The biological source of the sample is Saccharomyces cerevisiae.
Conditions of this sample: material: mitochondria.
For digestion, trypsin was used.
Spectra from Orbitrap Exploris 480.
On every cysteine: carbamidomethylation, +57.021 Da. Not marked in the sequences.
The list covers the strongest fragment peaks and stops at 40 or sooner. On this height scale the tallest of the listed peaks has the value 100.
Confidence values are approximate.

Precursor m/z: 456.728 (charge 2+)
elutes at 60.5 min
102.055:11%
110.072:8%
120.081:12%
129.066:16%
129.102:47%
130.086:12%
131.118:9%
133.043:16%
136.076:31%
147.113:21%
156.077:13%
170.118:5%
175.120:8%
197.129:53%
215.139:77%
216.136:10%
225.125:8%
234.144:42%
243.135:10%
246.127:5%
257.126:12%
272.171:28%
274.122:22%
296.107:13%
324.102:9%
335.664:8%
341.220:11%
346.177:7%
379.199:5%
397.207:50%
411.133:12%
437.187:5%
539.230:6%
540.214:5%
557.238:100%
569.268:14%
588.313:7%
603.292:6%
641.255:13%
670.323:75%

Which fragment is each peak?
147.113,y1 +K
234.144,y2 +S
397.207,y3 +Y
557.238,y4 +C
670.323,y5 +L
335.664,y5(2+)
243.135,b2 +EI
129.102,y1-H2O
130.086,y1-NH3
216.136,y2-H2O
379.199,y3-H2O
539.230,y4-H2O
540.214,y4-NH3
225.125,b2-H2O
102.055,a1
215.139,a2
246.127,internal LC-CO
274.122,internal LC
296.107,internal CY-CO
324.102,internal CY
411.133,internal CYS
437.187,internal LCY
133.043,immonium C(cam)
136.076,immonium Y

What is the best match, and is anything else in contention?
EILCYSK, probability 0.99